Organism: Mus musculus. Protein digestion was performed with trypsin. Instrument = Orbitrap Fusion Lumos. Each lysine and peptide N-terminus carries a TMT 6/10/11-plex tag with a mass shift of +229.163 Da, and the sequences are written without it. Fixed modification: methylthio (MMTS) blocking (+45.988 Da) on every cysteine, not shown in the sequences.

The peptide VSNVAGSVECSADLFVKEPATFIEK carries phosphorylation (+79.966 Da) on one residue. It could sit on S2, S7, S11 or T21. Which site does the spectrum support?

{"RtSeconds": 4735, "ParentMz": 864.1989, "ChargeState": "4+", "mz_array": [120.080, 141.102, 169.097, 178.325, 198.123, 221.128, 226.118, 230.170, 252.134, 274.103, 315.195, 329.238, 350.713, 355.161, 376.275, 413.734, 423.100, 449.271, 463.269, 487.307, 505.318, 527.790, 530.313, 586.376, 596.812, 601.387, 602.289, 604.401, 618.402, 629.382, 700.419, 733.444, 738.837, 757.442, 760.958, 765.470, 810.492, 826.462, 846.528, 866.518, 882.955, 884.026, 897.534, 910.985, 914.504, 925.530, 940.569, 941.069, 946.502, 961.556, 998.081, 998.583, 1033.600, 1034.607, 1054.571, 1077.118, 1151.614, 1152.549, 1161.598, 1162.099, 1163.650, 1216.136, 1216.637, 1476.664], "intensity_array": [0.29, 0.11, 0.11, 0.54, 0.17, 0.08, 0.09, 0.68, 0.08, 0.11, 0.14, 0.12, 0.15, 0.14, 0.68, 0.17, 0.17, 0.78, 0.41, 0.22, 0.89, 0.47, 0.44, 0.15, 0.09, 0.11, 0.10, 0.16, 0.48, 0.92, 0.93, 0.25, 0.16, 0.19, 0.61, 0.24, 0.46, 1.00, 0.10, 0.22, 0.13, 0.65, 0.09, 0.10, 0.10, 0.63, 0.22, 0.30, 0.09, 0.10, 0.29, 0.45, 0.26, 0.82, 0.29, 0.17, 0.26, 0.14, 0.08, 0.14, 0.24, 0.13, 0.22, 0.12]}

The modification is assigned to S7: VSNVAGS[Phospho]VECSADLFVKEPATFIEK. ion(s): y15(2+) at 1077.118, y16(2+) at 1151.614 and b9 at 1152.549 | fits: S7 | does not fit: S11. For b3 at 530.313, b4 at 629.382 and b5 at 700.419, S7 gives a match and placement on S2 gives none. For y9(2+) at 760.958, y11(2+) at 884.026 and y7 at 1034.607, S7 gives a match and placement on T21 gives none.

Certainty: 0.99
Interpreted peaks: 120.08 Imm-F | 141.10 internal PA-28 | 169.10 internal PA | 230.17 whole tag | 274.10 internal SAD | 329.24 b1 | 376.28 y1 | 423.10 internal CSAD | 487.31 y2-18 | 505.32 y2 | 530.31 b3 | 586.38 internal VKE | 601.39 a4 | 604.40 internal FVK | 618.40 y3 | 629.38 b4 | 700.42 b5 | 733.44 internal FVKE | 757.44 b6 | 760.96 y9(2+) | 765.47 y4 | 810.49 y10(2+) | 826.46 b7-98 | 866.52 y5 | 884.03 y11(2+) | 925.53 b8-98 | 940.57 y12(2+) | 941.07 y12(2+) M+1 | 998.08 y13(2+) | 998.58 y13(2+) M+1 | 1033.60 y14(2+) | 1034.61 y7 | 1054.57 b9-98 | 1077.12 y15(2+) | 1151.61 y16(2+) | 1152.55 b9 | 1161.60 b18-98(2+) | 1162.10 b18-98(2+) M+1 | 1163.65 y8 | 1216.14 y17(2+) | 1216.64 y17(2+) M+1 | 1476.66 b13-98